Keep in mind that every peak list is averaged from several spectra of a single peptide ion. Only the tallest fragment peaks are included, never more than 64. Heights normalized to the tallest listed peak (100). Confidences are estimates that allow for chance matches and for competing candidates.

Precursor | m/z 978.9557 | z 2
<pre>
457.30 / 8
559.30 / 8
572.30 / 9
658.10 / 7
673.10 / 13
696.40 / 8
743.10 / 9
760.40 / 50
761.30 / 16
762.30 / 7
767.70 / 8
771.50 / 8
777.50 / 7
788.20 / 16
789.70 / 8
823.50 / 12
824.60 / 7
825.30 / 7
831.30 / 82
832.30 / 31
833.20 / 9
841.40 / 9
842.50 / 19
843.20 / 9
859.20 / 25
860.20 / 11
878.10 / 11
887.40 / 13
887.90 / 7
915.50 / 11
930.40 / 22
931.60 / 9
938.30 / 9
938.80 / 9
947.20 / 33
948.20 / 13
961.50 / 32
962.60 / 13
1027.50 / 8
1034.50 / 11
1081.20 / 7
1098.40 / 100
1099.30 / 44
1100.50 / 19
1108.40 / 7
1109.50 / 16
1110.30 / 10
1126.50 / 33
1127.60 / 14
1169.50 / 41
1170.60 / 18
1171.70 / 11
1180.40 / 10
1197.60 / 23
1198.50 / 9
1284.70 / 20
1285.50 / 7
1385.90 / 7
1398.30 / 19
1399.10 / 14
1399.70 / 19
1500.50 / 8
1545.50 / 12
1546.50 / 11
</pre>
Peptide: IAQVM[Oxidation]NDAPAVASTDYM[Oxidation]K
Probability correct: 99%
Chemical formula: C82H133N21O30S2
Calculated monoisotopic mass: 1955.8969 Da
Protein match: Pyruvate dehydrogenase E1 component (aceE, P0AFG8)
Residues: 789-806
Taxon: Escherichia coli
Residues whose order the peaks leave open: I1-V4, N6-D7, P9-A10, S13-T14, Y16-K18
Fragment ions: 457.30: y3, 559.30: b5, 572.30: y4, 673.10: y5 or b6, 760.40: y6, 761.30: y6 iso1, 771.50: b7-NH3, 788.20: b7, 831.30: y7, 832.30: y7 iso1, 841.40: b8-H2O, 842.50: b8-NH3, 859.20: b8, 860.20: b8 iso1, 930.40: y8, 931.60: y8 iso1, 938.30: b9-H2O, 1027.50: b10, 1098.40: y10, 1099.30: y10 iso1, 1108.40: b11-H2O, 1109.50: b11-NH3, 1110.30: b11-NH3 iso1, 1126.50: b11, 1127.60: b11 iso1, 1169.50: y11, 1170.60: y11 iso1, 1180.40: b12-NH3, 1197.60: b12, 1198.50: b12 iso1, 1284.70: b13 or y12, 1500.50: b15, 1545.50: y14, 1546.50: y14 iso1

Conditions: Sample species: Escherichia coli. Fragmentation mode: CID. The fragment scans are low resolution (about ±0.5 m/z).